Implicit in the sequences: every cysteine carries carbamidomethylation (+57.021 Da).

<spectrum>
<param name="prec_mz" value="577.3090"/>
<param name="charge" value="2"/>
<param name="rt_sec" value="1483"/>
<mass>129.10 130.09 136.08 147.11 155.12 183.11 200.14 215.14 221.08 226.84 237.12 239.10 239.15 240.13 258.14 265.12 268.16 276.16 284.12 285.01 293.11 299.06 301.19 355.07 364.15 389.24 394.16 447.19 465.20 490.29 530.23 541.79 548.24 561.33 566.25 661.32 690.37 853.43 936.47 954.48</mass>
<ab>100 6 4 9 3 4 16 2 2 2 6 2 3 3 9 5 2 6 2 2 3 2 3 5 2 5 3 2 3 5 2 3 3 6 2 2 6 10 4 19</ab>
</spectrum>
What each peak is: 147.11 = y1, 276.16 = y2, 389.24 = y3, 490.29 = y4, 561.33 = y5, 690.37 = y6, 853.43 = y7, 954.48 = y8, 541.79 = y9^2, 200.14 = b2, 301.19 = b3, 129.10 = y1-18, 130.09 = y1-17, 258.14 = y2-18, 936.47 = y8-18, 183.11 = b2-17, 215.14 = TL internal, 237.12 = TY-28 internal, 265.12 = TY internal, 293.11 = YE internal, 364.15 = YEA internal, 394.16 = TYE internal, 465.20 = TYEA internal, 136.08 = imm. Y
Ranking:
* AKTYEATLEK (confidence 0.99)
Modifications: none
Molecular formula: C51H84N12O18
Theoretical neutral mass: 1152.6027 Da
Precursor mass error: +0.7 ppm
Matched intensity: 86%
Bonds covered: 9 of 9
From protein: Albumin (ALB, P35747)
Protein's organism: Equus caballus

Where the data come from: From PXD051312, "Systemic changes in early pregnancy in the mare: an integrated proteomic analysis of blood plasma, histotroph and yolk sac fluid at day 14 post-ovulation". Source organism: Equus caballus. Sample conditions: health: non-pregnant; time: day 14 post-ovulation. The enzyme used for digestion was trypsin. Fragment ions were generated by HCD.